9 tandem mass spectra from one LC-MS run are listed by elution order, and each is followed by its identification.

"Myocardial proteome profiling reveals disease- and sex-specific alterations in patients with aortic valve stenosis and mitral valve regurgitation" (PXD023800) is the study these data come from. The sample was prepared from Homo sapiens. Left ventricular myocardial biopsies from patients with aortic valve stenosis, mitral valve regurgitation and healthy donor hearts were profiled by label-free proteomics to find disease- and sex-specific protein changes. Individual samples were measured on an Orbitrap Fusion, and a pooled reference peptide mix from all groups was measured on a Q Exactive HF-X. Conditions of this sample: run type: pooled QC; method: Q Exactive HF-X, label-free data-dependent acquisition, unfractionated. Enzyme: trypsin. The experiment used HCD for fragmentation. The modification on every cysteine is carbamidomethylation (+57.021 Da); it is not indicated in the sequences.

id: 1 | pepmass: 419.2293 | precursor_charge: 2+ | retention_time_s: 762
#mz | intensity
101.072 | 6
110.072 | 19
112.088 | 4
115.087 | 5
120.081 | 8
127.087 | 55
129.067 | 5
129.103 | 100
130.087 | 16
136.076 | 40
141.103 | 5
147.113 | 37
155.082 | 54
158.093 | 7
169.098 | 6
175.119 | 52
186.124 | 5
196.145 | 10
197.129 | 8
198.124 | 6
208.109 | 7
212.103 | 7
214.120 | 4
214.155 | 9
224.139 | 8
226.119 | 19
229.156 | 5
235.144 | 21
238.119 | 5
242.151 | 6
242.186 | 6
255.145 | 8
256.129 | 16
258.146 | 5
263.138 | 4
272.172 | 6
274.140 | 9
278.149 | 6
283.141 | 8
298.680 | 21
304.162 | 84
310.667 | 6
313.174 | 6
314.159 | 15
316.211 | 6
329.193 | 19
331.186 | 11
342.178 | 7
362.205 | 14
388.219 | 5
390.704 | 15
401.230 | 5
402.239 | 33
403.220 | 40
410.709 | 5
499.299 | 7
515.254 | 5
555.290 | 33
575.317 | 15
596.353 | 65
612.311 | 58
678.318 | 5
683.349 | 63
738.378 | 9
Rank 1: VYNVSQK [90%]
Bonds covered: 4 of 6; Protein: Ceramide-1-phosphate transfer protein (CPTP, Q5TA50); Stretches of unproven order: N3-V4, S5-Q6
Ions assigned:
  101.072 Q immonium
  129.103 y1-H2O
  130.087 y1-NH3
  136.076 Y immonium
  147.113 y1
  235.144 a2
  258.146 y2-NH3
  263.138 b2
  362.205 y3
  575.317 y5
  738.378 y6

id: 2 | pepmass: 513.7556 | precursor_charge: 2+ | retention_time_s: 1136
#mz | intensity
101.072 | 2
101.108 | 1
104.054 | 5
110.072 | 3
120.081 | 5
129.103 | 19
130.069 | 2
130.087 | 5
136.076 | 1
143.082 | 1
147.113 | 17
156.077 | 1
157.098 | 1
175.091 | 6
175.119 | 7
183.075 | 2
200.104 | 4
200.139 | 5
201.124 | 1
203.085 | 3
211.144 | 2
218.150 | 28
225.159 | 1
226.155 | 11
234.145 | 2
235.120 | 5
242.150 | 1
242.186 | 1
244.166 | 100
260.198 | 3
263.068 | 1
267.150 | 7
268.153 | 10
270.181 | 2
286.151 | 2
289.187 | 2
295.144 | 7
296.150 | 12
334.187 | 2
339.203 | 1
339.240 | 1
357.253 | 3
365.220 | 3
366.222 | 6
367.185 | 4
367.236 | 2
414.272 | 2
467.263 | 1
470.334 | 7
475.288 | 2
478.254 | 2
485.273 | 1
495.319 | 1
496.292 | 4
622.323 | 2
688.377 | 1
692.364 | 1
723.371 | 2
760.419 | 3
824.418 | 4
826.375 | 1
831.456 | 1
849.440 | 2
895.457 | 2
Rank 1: MATTM[Oxidation]IQSK [90%]
Bonds covered: 7 of 8; Protein: Inter-alpha-trypsin inhibitor heavy chain H2 (ITIH2, P19823); Stretches of unproven order: I6-Q7
Ions assigned:
  101.072 Q immonium
  101.108 K immonium
  104.054 M immonium
  129.103 y1-H2O
  130.087 y1-NH3
  147.113 y1
  175.091 a2
  203.085 b2
  234.145 y2
  475.288 y4
  622.323 y5
  723.371 y6
  760.419 y7-CH4SO
  824.418 y7
  831.456 y8-CH4SO
  895.457 y8

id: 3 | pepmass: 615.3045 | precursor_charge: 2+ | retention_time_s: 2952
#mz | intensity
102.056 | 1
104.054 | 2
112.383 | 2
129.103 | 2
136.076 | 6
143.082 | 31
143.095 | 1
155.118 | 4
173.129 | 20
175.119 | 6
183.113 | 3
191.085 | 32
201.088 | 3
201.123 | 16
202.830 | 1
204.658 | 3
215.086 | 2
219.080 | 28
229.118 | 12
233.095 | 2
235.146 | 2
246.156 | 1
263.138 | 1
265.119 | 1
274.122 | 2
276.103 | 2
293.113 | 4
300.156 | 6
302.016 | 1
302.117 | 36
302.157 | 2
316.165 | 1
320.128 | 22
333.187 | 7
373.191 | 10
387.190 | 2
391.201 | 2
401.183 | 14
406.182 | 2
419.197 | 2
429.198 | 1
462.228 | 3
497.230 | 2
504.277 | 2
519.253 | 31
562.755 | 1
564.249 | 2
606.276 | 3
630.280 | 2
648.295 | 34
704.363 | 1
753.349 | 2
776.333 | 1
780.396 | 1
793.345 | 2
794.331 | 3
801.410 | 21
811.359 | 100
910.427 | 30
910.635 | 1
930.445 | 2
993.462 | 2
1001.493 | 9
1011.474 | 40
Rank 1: VEAEPAEVTER [90%]
Bonds covered: 6 of 10; Protein: Titin (TTN, Q8WZ42); Stretches of unproven order: V1-E2, A6-E7, V8-E10
Ions assigned:
  102.056 E immonium
  175.119 y1
  201.123 a2
  229.118 b2
  300.156 b3
  429.198 b4
  504.277 y4
  704.363 y6
  801.410 y7
  930.445 y8
  1001.493 y9
Probably co-isolated: SMTVYEGESAR, 2+, precursor 615.28. Ions: b2 219.080, y2 246.156, b3 320.128, y3 333.187, b4 419.197, y4 462.228, y5 519.253, y6 648.295, y7 811.359, y8 910.427, y9 1011.474

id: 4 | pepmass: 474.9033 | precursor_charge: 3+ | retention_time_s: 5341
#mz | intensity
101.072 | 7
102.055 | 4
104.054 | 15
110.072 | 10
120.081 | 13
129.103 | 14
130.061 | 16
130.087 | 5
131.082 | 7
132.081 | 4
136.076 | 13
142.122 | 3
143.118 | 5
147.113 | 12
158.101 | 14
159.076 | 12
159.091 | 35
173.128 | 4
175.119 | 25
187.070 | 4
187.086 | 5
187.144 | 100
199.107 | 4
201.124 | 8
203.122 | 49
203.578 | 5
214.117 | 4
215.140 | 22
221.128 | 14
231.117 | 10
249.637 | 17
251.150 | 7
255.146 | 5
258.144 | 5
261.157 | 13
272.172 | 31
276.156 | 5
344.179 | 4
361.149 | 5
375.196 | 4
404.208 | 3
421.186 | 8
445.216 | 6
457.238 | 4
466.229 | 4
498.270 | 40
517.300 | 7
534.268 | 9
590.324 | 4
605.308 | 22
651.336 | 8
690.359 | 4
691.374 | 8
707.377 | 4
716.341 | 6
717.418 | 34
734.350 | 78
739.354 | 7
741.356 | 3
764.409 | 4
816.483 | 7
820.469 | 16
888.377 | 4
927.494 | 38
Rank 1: LHCSIAGWPEPR [99%]
Bonds covered: 5 of 11; Protein: Myomesin-1 (MYOM1, P52179); Stretches of unproven order: L1-H2, C3-G7, P9-E10
Ions assigned:
  102.055 E immonium
  110.072 H immonium
  159.091 W immonium
  175.119 y1
  249.637 y4++
  251.150 b2
  255.146 y2-NH3
  272.172 y2
  498.270 y4
  739.354 b7

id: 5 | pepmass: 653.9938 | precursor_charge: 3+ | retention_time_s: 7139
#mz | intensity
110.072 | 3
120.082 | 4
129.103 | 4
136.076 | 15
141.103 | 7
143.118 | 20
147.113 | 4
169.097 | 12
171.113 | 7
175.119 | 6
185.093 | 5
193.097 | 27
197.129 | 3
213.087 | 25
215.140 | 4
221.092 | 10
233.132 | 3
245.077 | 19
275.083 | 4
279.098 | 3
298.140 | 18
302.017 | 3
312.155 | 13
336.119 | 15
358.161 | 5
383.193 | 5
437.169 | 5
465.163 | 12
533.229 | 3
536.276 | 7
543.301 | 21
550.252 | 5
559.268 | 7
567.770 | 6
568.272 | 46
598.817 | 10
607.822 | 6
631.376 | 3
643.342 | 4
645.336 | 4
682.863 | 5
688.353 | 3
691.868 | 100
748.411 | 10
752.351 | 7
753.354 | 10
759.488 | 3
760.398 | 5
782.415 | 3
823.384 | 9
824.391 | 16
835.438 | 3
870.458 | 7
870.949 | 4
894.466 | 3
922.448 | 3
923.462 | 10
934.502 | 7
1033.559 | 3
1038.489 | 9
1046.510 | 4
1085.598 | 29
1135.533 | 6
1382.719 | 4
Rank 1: GYDEIPAEPNDKTEILR [99%]
Bonds covered: 9 of 16; Protein: Titin (TTN, Q8WZ42); Stretches of unproven order: G1-Y2, P9-K12, T13-L16
Ions assigned:
  136.076 Y immonium
  141.103 int(PA-CO)
  169.097 int(PA)
  175.119 y1
  193.097 a2
  221.092 b2
  245.077 int(DE)
  279.098 int(YD)
  298.140 int(PAE)
  336.119 b3
  358.161 int(DEI)
  437.169 a4
  465.163 b4
  543.301 y9++
  598.817 y10-H2O++
  607.822 y10++
  631.376 y5
  643.342 y11++
  682.863 y12-H2O++
  691.868 y12++
  748.411 y13++
  1085.598 y9
  1382.719 y12

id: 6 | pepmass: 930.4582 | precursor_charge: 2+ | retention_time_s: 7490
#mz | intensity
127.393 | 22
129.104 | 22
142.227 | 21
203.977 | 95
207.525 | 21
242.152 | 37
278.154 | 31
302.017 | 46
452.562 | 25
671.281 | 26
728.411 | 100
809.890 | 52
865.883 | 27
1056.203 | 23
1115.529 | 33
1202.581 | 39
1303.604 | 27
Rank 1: IQSDLTSHEISLEEMK [90%]
Bonds covered: 3 of 15; Protein: Dystrophin (DMD, P11532); Stretches of unproven order: I1-Q2, S3-T6, S7-E14, M15-K16
Ions assigned:
  129.104 y1-H2O
  242.152 b2
  278.154 y2
  809.890 y14++
  1202.581 y10

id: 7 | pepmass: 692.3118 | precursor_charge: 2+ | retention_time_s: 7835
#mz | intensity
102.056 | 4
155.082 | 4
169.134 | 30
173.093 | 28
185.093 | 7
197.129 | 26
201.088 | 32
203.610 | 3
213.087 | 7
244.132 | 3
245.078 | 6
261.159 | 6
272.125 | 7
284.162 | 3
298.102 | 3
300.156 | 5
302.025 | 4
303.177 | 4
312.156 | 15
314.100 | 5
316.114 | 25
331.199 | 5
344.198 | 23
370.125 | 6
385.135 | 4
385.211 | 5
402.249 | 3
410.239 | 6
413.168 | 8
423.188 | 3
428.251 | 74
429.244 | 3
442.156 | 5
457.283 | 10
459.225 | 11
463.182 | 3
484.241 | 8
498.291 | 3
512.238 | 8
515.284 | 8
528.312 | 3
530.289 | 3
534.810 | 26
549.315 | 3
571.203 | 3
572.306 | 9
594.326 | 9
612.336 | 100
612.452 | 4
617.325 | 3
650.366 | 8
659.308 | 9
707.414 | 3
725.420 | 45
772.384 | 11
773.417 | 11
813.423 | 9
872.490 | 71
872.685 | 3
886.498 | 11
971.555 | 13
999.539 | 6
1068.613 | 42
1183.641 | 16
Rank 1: [Gln->pyro-Glu]-QSDAGEYTFVAGR [90%]
Bonds covered: 8 of 12; Protein: Titin (TTN, Q8WZ42); Stretches of unproven order: Q1-D3, A11-R13
Ions assigned:
  102.056 E immonium
  303.177 y3
  314.100 b3
  385.135 b4
  402.249 y4
  442.156 b5
  549.315 y5
  571.203 b6
  650.366 y6
  813.423 y7
Probably co-isolated: EAALILGVSPTANK, 2+, precursor 692.40. Ions: b2 201.088, b3 272.125, b4 385.211, b5 498.291, y6 617.325, y8 773.417, y9 886.498

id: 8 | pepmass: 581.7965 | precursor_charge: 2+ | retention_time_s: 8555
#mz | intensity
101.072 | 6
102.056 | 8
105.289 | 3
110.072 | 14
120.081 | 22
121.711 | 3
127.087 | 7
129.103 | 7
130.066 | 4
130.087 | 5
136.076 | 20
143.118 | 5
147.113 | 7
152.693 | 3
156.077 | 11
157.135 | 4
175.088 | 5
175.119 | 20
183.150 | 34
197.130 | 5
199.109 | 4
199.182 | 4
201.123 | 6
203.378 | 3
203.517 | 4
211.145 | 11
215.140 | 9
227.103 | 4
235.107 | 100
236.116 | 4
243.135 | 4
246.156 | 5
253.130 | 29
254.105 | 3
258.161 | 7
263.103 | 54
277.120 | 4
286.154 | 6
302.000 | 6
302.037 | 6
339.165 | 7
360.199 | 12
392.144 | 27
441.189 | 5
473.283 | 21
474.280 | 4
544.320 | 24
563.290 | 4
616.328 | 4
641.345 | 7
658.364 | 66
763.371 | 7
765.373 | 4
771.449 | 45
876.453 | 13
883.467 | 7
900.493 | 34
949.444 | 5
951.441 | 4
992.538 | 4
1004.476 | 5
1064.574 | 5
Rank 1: DFELNALNAR [99%]
Bonds covered: 8 of 9; Protein: Myosin-7 (MYH7, P12883); Stretches of unproven order: D1-F2
Ions assigned:
  102.056 E immonium
  120.081 F immonium
  175.119 y1
  215.140 int(EL-CO)
  235.107 a2
  243.135 int(EL)
  246.156 y2
  263.103 b2
  277.120 int(FE)
  360.199 y3
  392.144 b3
  473.283 y4
  544.320 y5
  658.364 y6
  771.449 y7
  883.467 y8-NH3
  900.493 y8

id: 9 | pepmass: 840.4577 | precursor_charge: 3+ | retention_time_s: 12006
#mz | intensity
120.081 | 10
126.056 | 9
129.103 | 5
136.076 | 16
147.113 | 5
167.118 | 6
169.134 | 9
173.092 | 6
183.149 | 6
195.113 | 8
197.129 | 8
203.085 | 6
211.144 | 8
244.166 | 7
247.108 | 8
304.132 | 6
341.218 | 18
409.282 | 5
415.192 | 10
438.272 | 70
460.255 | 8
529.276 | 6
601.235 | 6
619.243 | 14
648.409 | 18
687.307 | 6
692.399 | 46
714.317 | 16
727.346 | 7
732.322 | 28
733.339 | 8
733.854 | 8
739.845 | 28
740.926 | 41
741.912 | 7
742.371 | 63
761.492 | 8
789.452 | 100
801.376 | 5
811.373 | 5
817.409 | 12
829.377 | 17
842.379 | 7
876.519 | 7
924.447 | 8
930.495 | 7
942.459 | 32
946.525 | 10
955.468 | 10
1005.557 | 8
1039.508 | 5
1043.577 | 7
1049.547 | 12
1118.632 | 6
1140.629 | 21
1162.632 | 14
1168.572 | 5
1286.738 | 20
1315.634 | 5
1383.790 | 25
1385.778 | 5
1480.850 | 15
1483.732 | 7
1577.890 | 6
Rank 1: MATAEDLPLPPPPALEDLPLPPPK [99%]
Bonds covered: 17 of 23; Protein: Xin actin-binding repeat-containing protein 1 (XIRP1, Q702N8); Stretches of unproven order: M1-A2, A4-D6, P13-L15, P19-L20
Ions assigned:
  129.103 y1-H2O
  147.113 y1
  167.118 int(PP-CO)
  173.092 int(AT)
  183.149 int(LP-CO)
  195.113 int(PP)
  203.085 b2
  211.144 int(LP)
  244.166 y2
  304.132 b3
  341.218 y3
  438.272 y4
  460.255 int(PPPPA)
  601.235 b6-H2O
  619.243 b6
  648.409 y6
  692.399 y13++
  714.317 b7-H2O
  732.322 b7
  740.926 y14++
  761.492 y7
  789.452 y15++
  801.376 a8
  811.373 b8-H2O
  829.377 b8
  876.519 y8
  924.447 b9-H2O
  942.459 b9
  1005.557 y9
  1039.508 b10
  1286.738 y12
  1383.790 y13
  1480.850 y14
  1577.890 y15